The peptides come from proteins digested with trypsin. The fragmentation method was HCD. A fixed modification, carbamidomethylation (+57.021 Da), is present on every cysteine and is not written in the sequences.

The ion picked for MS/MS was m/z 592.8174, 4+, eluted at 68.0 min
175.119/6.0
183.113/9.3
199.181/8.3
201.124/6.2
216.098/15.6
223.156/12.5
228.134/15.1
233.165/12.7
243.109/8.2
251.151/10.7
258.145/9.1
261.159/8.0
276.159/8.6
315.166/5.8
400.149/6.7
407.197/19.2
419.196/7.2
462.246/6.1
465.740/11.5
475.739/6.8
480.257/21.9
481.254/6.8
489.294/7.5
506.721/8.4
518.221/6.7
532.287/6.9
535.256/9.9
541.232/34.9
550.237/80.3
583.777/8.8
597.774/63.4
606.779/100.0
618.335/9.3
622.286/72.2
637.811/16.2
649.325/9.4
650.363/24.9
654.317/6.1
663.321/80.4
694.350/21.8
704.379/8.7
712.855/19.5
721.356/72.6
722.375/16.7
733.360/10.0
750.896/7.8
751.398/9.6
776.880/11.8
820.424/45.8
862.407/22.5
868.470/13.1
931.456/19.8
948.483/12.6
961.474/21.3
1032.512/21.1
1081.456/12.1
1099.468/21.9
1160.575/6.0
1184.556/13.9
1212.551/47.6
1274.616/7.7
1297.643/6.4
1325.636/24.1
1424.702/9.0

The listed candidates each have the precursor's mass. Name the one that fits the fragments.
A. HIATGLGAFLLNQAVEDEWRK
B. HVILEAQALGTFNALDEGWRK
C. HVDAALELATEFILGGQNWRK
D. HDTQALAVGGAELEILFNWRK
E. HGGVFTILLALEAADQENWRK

Best fit: A

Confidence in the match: 99%
Labelled peaks: 223.156 a2, 251.151 b2, 462.246 b5-18, 480.257 b5, 489.294 y3, 618.335 y4, 637.811 y10^2+, 650.363 b7, 694.350 y11^2+, 733.360 y5, 750.896 y12^2+, 751.398 y12^2+ iso1, 862.407 y6, 868.470 b9, 961.474 y7, 1032.512 y8, 1160.575 y9, 1274.616 y10
Further peaks fit a co-eluting peptide: MMHTRPEESLLVQVVSQMEK/4 at m/z 593.80, with 400.149 b3, 407.197 y3, 535.256 y4, 622.286 y5, 721.356 y6, 820.424 y7, 948.483 y8, 1099.468 b9, 1212.551 b10, 1325.636 b11, 1424.702 b12